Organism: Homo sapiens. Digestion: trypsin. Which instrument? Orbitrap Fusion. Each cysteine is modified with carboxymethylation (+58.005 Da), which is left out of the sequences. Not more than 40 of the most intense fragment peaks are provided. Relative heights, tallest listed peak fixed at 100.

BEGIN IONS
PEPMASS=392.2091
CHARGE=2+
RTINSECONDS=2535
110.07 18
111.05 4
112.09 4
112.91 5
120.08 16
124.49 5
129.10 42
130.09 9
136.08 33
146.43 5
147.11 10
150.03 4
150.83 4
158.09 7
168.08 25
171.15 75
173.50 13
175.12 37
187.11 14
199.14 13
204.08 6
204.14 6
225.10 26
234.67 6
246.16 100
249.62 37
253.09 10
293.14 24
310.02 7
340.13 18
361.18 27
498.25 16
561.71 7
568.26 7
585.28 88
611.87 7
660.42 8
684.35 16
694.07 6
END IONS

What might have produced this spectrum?
VVSHDAR (0.99)

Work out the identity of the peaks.
110.07 (immonium H), 112.09 (immonium R-NH3), 158.09 (y1-NH3), 171.15 (a2), 175.12 (y1), 187.11 (VS internal), 199.14 (b2), 225.10 (SH internal), 246.16 (y2), 249.62 (y4²⁺), 253.09 (HD internal), 293.14 (y5²⁺), 340.13 (SHD internal), 361.18 (y3), 498.25 (y4), 585.28 (y5), 684.35 (y6)

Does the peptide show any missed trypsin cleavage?
Zero.

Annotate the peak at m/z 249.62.
m/z 249.62 is assigned as y4²⁺, that is, the last 4 residues (HDAR), charge 2+.